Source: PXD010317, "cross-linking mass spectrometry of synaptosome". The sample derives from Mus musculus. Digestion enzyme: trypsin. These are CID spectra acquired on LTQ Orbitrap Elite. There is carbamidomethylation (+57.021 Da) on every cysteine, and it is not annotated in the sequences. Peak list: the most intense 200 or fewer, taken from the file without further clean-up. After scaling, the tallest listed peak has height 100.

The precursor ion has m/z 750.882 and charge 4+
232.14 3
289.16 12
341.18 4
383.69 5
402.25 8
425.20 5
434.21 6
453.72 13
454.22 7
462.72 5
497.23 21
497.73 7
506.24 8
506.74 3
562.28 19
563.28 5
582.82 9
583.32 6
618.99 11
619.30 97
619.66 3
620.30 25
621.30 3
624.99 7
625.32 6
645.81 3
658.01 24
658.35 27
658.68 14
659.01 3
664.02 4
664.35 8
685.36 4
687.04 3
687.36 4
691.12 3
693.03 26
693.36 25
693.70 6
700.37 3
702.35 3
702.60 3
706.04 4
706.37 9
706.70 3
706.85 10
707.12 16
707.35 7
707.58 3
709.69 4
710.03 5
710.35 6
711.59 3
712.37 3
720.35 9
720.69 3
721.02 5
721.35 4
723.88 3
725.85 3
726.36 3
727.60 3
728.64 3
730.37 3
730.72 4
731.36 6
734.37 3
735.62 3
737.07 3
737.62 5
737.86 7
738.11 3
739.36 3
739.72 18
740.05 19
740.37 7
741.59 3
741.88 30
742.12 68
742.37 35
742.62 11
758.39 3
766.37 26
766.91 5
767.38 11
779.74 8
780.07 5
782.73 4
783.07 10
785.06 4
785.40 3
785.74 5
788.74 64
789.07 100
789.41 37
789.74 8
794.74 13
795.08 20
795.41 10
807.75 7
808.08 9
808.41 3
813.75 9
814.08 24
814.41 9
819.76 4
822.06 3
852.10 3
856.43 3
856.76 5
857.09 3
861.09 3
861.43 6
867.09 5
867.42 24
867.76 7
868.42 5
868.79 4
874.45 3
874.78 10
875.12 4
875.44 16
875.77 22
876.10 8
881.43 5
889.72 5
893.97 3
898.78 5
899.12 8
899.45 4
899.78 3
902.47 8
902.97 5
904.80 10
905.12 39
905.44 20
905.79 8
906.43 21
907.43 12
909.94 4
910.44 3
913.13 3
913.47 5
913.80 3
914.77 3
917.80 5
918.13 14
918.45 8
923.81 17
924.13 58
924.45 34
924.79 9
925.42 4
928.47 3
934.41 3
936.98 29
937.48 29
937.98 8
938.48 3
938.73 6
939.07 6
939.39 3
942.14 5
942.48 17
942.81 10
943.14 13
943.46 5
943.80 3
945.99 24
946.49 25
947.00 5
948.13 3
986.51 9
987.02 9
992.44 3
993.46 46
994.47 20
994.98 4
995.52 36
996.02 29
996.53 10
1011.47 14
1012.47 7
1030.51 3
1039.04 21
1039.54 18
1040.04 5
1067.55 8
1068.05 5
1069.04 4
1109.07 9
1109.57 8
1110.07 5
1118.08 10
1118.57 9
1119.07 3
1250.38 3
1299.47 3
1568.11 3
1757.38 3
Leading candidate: SASLGSQHLLGLPRDPSSSVSGTFGCLGGR (0.90)
Elemental formula: C126H206N40O43S
Explained intensity: 47%
Organism: Mus musculus
Measured neutral mass: 2999.499 Da
Order taken from the database: S1-L12, P13-D15, P16-S18, G29-R30
Peaks accounted for: 232.14 y2; 289.16 y3; 402.25 y4; 562.28 y5; 619.30 y6; 766.37 y7; 383.69 y7^2; 867.42 y8; 434.21 y8^2; 924.45 y9; 462.72 y9^2; 1011.47 y10; 506.24 y10^2; 582.82 b12^2; 766.91 b15^2; 902.47 b18^2; 945.99 b19^2; 995.52 b20^2; 664.02 b20^3; 1039.04 b21^2; 693.03 b21^3; 1067.55 b22^2; 1118.08 b23^2; 794.74 b24^3; 813.75 b25^3; 867.09 b26^3; 904.80 b27^3; 923.81 b28^3; 425.20 y8-H2O^2; 906.43 y9-H2O; 453.72 y9-H2O^2; 993.46 y10-H2O; 497.23 y10-H2O^2; 909.94 y18-H2O^2; 994.98 y20-H2O^2; 341.18 b4-H2O; 758.39 b15-NH3^2; 893.97 b18-NH3^2; 936.98 b19-H2O^2; 986.51 b20-H2O^2; 1030.51 b21-NH3^2; 1109.07 b23-H2O^2; 454.22 y9-H2O^2 13C; 497.73 y10-H2O^2 13C; 506.74 y10^2 13C; 563.28 y5 13C; 583.32 b12^2 13C; 620.30 y6 13C; 664.35 b20^3 13C; 693.36 b21^3 13C; 693.70 b21^3 13C2; 795.08 b24^3 13C; 795.41 b24^3 13C2; 814.08 b25^3 13C; 814.41 b25^3 13C2; 868.42 y8 13C; 902.97 b18^2 13C; 907.43 y9-H2O 13C; 910.44 y18-H2O^2 13C; 937.48 b19-H2O^2 13C; 937.98 b19-H2O^2 13C2; 938.48 b19-H2O^2 13C3; 946.49 b19^2 13C; 987.02 b20-H2O^2 13C; 994.47 y10-H2O 13C; 996.02 b20^2 13C; 996.53 b20^2 13C2; 1012.47 y10 13C; 1039.54 b21^2 13C; 1040.04 b21^2 13C2; 1068.05 b22^2 13C; 1109.57 b23-H2O^2 13C; 1110.07 b23-H2O^2 13C2; 1118.57 b23^2 13C; 1119.07 b23^2 13C2